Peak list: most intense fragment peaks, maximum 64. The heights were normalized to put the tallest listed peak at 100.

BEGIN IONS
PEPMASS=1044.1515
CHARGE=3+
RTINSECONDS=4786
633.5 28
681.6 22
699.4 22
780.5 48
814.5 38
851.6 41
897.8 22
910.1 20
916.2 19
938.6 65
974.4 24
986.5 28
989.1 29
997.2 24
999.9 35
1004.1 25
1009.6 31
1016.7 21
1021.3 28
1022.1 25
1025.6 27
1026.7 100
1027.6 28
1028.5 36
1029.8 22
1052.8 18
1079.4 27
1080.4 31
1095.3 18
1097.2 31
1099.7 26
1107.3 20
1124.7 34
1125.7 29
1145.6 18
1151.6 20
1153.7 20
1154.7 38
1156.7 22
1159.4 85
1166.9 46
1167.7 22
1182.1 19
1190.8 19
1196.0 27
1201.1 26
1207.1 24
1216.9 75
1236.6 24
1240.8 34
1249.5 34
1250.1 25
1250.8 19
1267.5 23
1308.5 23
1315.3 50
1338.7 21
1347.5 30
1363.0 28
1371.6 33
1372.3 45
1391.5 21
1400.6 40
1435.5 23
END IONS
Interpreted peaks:
633.5,y(6)
780.5,y(7)
851.6,y(8)
938.6,y(9)
1009.6,y(10)
1124.7,y(11)
910.1,y(17)^2
989.1,y(19)^2
1159.4,y(22)^2
1216.9,y(23)^2
699.4,b(7)
814.5,b(8)
1025.6,b(10)
1154.7,b(11)
1004.1,b(19)^2
1097.2,b(21)^2
1249.5,b(24)^2
1315.3,b(25)^2
1371.6,b(26)^2
1400.6,b(27)^2
1240.8,b(24)-H2O^2
1391.5,b(27)-H2O^2
1125.7,y(11) iso1
Potential peptides:
1) VSVGLGWDPNEGTGFDFDLDASAFMLGANK | 0.90
Modified residues: none
Chemical formula: C140H204N34O46S
Precursor mass error: -2.0 ppm
Explained intensity: 44%
Bonds covered: 14 of 29
Protein: Chemical-damaging agent resistance protein C (cdrC, A0AA37I2N8)
Protein's organism: Xylanibacter ruminicola
Residues whose order the peaks leave open: V1-W7, P9-N10, G12-T13, G14-L19, A28-K30

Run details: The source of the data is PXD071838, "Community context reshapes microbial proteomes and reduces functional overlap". Protease for the digest: trypsin. Fragmentation method: CID. Low-resolution MS/MS; allow 0.5 m/z on fragment masses.